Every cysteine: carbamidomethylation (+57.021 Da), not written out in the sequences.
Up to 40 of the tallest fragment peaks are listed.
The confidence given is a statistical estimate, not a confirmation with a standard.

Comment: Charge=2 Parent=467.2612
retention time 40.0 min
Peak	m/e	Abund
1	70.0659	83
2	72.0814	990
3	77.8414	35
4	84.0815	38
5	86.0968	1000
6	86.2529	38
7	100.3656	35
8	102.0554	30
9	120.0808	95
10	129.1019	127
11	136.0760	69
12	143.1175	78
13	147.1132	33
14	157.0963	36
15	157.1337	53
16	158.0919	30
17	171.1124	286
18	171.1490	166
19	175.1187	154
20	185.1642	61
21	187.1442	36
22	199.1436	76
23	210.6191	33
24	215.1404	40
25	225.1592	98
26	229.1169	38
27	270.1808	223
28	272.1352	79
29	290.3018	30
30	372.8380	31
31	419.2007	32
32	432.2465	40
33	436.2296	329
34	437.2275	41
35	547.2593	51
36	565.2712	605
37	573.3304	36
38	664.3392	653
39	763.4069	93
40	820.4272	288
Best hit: LGVVEFNR
Match confidence: 0.99
Chemical formula: C42H68N12O12
Calculated monoisotopic mass: 932.5080 Da
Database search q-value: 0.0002
Protein match: Acetoacetate decarboxylase (ASPBRDRAFT_666359, A0A1L9U340)
Location: 118-125
Species: Aspergillus brasiliensis
Measured neutral mass: 932.508 Da
Residues whose order the peaks leave open: F6-N7
Assigned peaks: immonium V at 72.0814 | immonium L/I at 86.0968 | immonium E at 102.0554 | immonium F at 120.0808 | internal GV-CO at 129.1019 | a2 at 143.1175 | internal GV at 157.0963 | y1-NH3 at 158.0919 | b2 at 171.1124 | internal VV-CO at 171.1490 | y1 at 175.1187 | internal VV at 199.1436 | internal VE at 229.1169 | b3 at 270.1808 | y2-NH3 at 272.1352 | y3-NH3 at 419.2007 | y3 at 436.2296 | y4-H2O at 547.2593 | y4 at 565.2712 | y5 at 664.3392 | y6 at 763.4069 | y7 at 820.4272

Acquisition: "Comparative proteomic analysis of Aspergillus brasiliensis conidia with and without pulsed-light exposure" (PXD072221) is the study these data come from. Origin (species): Aspergillus brasiliensis CBS 101740. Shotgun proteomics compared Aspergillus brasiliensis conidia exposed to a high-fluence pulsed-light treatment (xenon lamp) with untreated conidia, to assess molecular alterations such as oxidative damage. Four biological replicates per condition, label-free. Conditions of this sample: strain: CBS 101740; material: conidia; treatment: untreated control; dose: 0 J/cm2. The peptides come from proteins digested with trypsin. Spectra were acquired on Q Exactive HF.